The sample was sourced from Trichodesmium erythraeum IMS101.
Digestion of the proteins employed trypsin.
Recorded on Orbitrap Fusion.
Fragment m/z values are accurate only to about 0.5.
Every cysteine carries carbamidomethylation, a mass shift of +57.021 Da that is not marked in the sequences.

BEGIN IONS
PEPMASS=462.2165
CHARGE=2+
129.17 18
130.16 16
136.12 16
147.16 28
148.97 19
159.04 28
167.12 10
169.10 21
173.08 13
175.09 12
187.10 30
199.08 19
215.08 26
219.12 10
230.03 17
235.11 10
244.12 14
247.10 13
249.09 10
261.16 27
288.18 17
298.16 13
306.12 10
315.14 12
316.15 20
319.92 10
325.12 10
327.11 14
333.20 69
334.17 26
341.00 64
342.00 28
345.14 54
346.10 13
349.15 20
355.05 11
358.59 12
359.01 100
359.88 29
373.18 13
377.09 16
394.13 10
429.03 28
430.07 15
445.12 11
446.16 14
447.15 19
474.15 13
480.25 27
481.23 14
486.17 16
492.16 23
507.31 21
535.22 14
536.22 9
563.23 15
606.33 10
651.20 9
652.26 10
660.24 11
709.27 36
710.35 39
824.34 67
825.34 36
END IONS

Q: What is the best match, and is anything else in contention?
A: VDGGDFWK (confidence 99%)

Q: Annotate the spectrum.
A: y2 (333.20) | y7 (824.34) | y6 (709.27) | y7 isotope (825.34) | a2 (187.10) | Imm-W (159.04) | y1 (147.16) | y3 (480.25) | b2 (215.08) | y2-NH3 (316.15) | a3 (244.12) | y4++ (298.16) | y2-H2O (315.14) | y5 (652.26)

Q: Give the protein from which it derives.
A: UDP-N-acetylmuramoyl-L-alanyl-D-glutamate--2,6-diaminopimelate ligase (murE, Q10X66), residues 60 to 67.

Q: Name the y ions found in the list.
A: y1, y2, y3, y4, y5, y6 and y7.

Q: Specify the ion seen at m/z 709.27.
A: The peak at m/z 709.27 comes from y6, that is, the last 6 residues (GGDFWK), charge 1+.

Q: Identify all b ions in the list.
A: b2.